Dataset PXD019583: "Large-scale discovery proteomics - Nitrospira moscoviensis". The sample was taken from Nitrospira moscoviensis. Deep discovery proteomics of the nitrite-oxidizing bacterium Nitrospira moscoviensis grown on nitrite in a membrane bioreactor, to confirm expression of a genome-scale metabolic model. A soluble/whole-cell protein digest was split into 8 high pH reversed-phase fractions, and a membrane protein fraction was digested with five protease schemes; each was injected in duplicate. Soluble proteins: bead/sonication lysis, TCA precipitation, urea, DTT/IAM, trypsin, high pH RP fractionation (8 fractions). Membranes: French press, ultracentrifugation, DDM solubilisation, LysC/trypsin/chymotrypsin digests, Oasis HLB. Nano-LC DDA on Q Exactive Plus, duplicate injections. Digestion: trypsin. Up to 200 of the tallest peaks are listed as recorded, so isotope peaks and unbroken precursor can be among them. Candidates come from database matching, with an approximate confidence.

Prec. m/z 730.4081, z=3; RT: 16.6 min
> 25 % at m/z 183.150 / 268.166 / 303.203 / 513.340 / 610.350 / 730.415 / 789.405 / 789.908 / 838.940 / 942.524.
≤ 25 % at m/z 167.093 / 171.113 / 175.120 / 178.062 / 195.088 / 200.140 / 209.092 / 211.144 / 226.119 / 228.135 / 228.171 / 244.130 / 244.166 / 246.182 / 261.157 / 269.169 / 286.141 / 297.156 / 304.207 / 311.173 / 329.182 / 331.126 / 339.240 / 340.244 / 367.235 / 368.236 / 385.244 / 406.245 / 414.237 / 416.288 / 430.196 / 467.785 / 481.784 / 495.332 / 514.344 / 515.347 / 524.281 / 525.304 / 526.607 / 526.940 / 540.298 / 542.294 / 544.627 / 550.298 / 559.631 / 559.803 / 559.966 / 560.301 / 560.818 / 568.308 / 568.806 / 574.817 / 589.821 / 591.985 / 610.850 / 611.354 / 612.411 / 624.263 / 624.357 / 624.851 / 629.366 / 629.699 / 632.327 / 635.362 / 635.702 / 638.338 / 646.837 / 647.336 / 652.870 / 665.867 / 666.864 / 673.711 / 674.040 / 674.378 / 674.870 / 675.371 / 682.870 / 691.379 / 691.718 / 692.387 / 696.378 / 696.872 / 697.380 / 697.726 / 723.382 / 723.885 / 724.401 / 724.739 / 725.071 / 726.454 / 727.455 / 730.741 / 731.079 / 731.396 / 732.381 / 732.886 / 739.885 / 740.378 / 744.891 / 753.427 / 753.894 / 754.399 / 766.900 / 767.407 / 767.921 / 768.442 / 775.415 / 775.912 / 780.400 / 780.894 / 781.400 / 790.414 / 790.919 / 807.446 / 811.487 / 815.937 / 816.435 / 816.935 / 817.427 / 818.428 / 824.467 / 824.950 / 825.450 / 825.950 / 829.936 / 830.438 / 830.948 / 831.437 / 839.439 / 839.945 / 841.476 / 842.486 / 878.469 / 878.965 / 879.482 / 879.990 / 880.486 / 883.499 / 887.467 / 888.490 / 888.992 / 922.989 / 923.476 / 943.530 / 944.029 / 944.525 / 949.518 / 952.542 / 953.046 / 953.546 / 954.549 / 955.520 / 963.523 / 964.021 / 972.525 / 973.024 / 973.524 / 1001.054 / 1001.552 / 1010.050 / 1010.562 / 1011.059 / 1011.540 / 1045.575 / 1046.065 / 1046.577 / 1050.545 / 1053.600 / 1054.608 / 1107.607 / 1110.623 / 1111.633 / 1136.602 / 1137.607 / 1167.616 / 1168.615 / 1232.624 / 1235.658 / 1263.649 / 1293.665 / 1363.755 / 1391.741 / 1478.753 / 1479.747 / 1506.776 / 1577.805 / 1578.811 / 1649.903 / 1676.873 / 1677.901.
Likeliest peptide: VADKQIRIEGHTDNVPIGVK
Confidence: firm, 99%
Next best: none
Modifications: none | Chemical formula: C95H161N29O30 | Share of listed intensity explained: 64% | Bond coverage: 17 of 19 | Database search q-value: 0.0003 | Protein: OmpA-like domain-containing protein (NITMOv2_2507, A0A0K2GD97)
Identified fragments: internal-GH-CO (167.093), b_2 (171.113), internal-PI-CO (183.150), internal-GH (195.088), internal-PI (211.144), y_2-H2O (228.171), internal-DK (244.130), y_2 (246.182), internal-PIG (268.166), internal-PIG M+1 (269.169), b_3 (286.141), y_3 (303.203), y_3 M+1 (304.207), internal-NVP (311.173), internal-TDN (331.126), internal-VPIG (367.235), internal-VPIG M+1 (368.236), b_7 2+ (406.245), b_4 (414.237), y_4 (416.288), internal-TDNV (430.196), y_5 (513.340), y_5 M+1 (514.344), y_5 M+2 (515.347), b_5-H2O (524.281), y_10 2+ (540.298), b_5 (542.294), y_11-H2O 2+ (559.803), y_11-H2O 2+ M+1 (560.301), y_6 (612.411), b_11 2+ (624.357), y_17 3+ (635.362), y_17 3+ M+1 (635.702), b_12-H2O 2+ (665.867), b_12 2+ (674.870), b_12 2+ M+1 (675.371), y_19 3+ (697.380), b_13-H2O 2+ (723.382), b_13-NH3 2+ (723.885), precursor-H2O 3+ (724.401), precursor-H2O 3+ M+1 (724.739), precursor-H2O 3+ M+2 (725.071), y_7 (726.454), y_7 M+1 (727.455), b_13 2+ (732.381), b_13 2+ M+1 (732.886), y_14 2+ (767.921), b_14-H2O 2+ (780.400), b_14-NH3 2+ (780.894), b_14-NH3 2+ M+1 (781.400), b_14 2+ (789.405), b_14 2+ M+1 (789.908), b_14 2+ M+2 (790.414), b_14 2+ M+3 (790.919), b_7 (811.487), y_15-NH3 2+ (815.937), y_15-NH3 2+ M+1 (816.435), y_15-NH3 2+ M+2 (816.935), y_15 2+ (824.467), b_15-H2O 2+ (829.936), b_15-H2O 2+ M+1 (830.438), b_15-H2O 2+ M+2 (830.948), b_15 2+ (838.940), b_15 2+ M+1 (839.439), b_15 2+ M+2 (839.945), y_8 (841.476), y_8 M+1 (842.486), b_16-H2O 2+ (878.469), b_16-H2O 2+ M+1 (878.965), y_16-H2O 2+ (879.482), y_16-NH3 2+ (879.990), y_16-NH3 2+ M+1 (880.486), b_16 2+ (887.467), y_16 2+ (888.490), y_16 2+ M+1 (888.992), y_9 (942.524), y_9 M+1 (943.530), y_17 2+ (952.542), y_17 2+ M+1 (953.046), y_17 2+ M+2 (953.546), b_18-H2O 2+ (963.523), b_18-H2O 2+ M+1 (964.021), b_18 2+ (972.525), b_18 2+ M+1 (973.024), b_18 2+ M+2 (973.524), y_18-H2O 2+ (1001.054), y_18-NH3 2+ (1001.552), y_18 2+ (1010.050), y_19 2+ (1045.575), b_9 (1053.600), b_9 M+1 (1054.608), b_10 (1110.623), b_10 M+1 (1111.633), y_11 (1136.602), y_11 M+1 (1137.607), b_14 (1577.805), b_14 M+1 (1578.811), b_15 (1676.873)